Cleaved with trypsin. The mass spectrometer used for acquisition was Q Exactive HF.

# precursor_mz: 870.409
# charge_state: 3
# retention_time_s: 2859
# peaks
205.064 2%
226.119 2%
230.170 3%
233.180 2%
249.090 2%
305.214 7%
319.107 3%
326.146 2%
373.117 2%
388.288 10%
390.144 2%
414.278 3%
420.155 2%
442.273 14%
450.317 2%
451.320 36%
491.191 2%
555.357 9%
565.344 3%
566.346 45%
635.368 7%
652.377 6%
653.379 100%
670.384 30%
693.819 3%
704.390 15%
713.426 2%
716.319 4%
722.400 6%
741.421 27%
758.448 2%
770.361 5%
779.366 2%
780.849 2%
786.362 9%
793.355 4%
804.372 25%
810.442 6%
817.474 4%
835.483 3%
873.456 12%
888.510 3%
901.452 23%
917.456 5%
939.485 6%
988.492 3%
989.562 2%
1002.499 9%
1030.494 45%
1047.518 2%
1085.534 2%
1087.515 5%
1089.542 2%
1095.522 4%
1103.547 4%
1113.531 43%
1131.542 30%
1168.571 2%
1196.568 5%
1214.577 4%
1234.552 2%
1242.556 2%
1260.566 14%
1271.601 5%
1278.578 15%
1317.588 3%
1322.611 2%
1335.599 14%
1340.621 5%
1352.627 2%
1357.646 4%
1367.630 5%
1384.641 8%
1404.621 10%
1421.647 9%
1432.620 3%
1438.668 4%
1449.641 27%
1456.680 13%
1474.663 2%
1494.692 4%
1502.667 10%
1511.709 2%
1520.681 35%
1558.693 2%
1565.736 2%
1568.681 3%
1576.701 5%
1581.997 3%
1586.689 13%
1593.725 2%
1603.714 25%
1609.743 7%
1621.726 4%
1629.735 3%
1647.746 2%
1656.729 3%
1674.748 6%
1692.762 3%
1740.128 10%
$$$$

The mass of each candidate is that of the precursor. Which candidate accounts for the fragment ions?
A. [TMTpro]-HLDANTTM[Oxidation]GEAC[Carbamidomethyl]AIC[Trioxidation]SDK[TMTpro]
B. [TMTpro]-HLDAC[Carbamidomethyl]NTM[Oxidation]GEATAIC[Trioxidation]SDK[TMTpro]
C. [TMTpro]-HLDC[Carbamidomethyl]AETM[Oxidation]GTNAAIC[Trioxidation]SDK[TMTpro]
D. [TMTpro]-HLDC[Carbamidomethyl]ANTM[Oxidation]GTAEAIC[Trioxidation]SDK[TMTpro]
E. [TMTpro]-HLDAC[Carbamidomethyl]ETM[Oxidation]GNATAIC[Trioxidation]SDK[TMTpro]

The answer is E, [TMTpro]-HLDAC[Carbamidomethyl]ETM[Oxidation]GNATAIC[Trioxidation]SDK[TMTpro]. b and y ions matched to peaks: 12 for A, 16 for B, 16 for C, 13 for D and 20 for E.

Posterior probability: 0.90
Interpreted peaks:
- internal-M[Oxidation]G, 205.064
- internal-TM[Oxidation], 249.090
- cleaved tag, 305.214
- internal-M[Oxidation]GN, 319.107
- internal-M[Oxidation]GNA, 390.144
- a1, 414.278
- internal-TM[Oxidation]GN, 420.155
- b1, 442.273
- y1, 451.320
- b2, 555.357
- y2, 566.346
- y3-18, 635.368
- b3-18, 652.377
- y3, 653.379
- b3, 670.384
- a4, 713.426
- b10-18^2, 716.319
- b4, 741.421
- y4-18, 786.362
- y4, 804.372
- a5, 873.456
- b5, 901.452
- y5, 917.456
- y6, 988.492
- a6, 1002.499
- b6, 1030.494
- y7, 1089.542
- a7, 1103.547
- b7-18, 1113.531
- b7, 1131.542
- b8-64, 1214.577
- b8-18, 1260.566
- b9-64, 1271.601
- b8, 1278.578
- b9-18, 1317.588
- b9, 1335.599
- a10, 1421.647
- b10-17, 1432.620
- b10, 1449.641
- b11-64, 1456.680
- b11-18, 1502.667
- b11, 1520.681
- a12, 1593.725
- b12-18, 1603.714
- b12, 1621.726
- b13-18, 1674.748
- b13, 1692.762